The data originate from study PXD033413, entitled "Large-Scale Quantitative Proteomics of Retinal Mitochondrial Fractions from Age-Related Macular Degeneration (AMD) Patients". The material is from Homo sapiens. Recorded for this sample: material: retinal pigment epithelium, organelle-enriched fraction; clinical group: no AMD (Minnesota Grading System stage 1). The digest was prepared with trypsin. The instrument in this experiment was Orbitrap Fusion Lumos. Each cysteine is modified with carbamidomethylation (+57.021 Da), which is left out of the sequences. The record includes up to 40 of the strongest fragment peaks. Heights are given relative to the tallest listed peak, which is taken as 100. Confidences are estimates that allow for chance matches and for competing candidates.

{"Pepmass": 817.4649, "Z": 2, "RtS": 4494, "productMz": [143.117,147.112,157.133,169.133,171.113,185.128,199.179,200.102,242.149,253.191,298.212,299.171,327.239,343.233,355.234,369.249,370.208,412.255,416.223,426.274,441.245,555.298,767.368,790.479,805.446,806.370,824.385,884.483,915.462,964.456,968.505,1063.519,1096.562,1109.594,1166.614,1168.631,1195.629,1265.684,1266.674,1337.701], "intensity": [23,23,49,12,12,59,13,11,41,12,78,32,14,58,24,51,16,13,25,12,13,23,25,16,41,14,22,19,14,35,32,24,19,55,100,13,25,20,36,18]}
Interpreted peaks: 143.117: internal AV-CO, 147.112: y1, 157.133: a2, 171.113: internal AV, 185.128: b2, 200.102: internal AQ, 298.212: b3, 343.233: y3, 369.249: b4, 555.298: y12++, 884.483: y9, 1109.594: y12, 1166.614: y13, 1265.684: y14
Call: ALLAVGPGAGEAQGVPVK - 0.90
PTMs: none; Molecular formula: C73H124N20O22; Calculated mass: 1632.9199 Da; Matched intensity: 51%; Bond coverage: 8 of 17; Species: Homo sapiens; Peptide ends: one end was not made by the enzyme; Order not shown by the fragments: A1-L2, P7-A9, G10-V15, P16-V17